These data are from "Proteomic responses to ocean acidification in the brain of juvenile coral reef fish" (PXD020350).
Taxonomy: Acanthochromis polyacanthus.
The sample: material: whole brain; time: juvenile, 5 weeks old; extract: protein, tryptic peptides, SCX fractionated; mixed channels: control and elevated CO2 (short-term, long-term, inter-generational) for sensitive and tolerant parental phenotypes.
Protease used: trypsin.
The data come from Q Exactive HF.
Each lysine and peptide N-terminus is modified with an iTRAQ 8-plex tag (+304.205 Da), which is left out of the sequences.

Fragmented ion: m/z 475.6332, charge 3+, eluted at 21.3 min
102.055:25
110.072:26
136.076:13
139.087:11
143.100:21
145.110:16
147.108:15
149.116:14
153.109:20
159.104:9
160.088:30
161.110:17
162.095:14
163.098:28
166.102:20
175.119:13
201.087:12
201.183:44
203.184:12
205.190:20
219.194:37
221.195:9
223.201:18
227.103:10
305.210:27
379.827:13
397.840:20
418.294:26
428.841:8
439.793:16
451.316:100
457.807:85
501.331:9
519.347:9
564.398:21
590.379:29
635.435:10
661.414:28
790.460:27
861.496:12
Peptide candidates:
* ITAAEALK	99%
Chemical formula: C50[13C]14H113N15[15N]2O18
Monoisotopic mass: 1423.8860 Da
Error: -5.8 ppm
Backbone bonds with an ion: 7 of 7
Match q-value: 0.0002
Precursor neutral mass: 1423.878 Da
Assignments: 102.055 -> E immonium, 305.210 -> whole tag, 418.294 -> b1+, 451.316 -> y1+, 501.331 -> b2-H2O+, 519.347 -> b2+, 564.398 -> y2+, 590.379 -> b3+, 635.435 -> y3+, 661.414 -> b4+, 790.460 -> b5+, 861.496 -> b6+